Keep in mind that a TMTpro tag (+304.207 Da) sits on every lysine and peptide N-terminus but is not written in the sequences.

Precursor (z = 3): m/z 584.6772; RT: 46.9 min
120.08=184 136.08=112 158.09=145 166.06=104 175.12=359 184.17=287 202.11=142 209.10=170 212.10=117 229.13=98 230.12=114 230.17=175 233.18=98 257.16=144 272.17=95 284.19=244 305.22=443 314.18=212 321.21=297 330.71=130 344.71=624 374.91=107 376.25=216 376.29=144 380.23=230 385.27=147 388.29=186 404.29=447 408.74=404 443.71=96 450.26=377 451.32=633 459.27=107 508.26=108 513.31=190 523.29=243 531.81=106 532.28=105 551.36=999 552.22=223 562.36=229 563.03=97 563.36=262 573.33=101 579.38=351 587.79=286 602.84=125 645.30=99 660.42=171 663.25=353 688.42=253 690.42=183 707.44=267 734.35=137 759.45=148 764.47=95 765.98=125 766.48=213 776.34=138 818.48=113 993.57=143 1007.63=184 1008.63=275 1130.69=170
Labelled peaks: 451.32 = y1, 579.38 = y2, 707.44 = y3, 993.57 = y6, 404.29 = b1, 551.36 = b2, 688.42 = b3, 344.71 = b3 2+, 759.45 = b4, 380.23 = b4 2+, 408.74 = b5 2+, 459.27 = b6 2+, 523.29 = b7 2+, 562.36 = y2-NH3, 690.42 = y3-NH3, 818.48 = y4-NH3, 450.26 = b6-H2O 2+, 376.29 = a1, 660.42 = a3, 209.10 = internal-HA, 212.10 = internal-TQ-H2O, 230.12 = internal-TQ, 120.08 = Imm-F, 305.22 = cleaved tag
ID: VFHAGTQQQK
ID confidence: 0.99
Modified residues: only the fixed ones
Monoisotopic mass: 1750.9975 Da
Cleavages seen: 9 of 9
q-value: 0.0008
From protein: Ubinuclein-1 (Ubn1, Q4G0F8)
Position in protein: 806-815
Order taken from the database: none

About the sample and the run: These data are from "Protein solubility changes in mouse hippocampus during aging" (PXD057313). The sample was sourced from Mus musculus. The sample: run type: fraction series; material: hippocampus; fraction: 11. The proteins were cleaved with trypsin. Mass spectrometer: Orbitrap Exploris 480. Fragmentation method: HCD.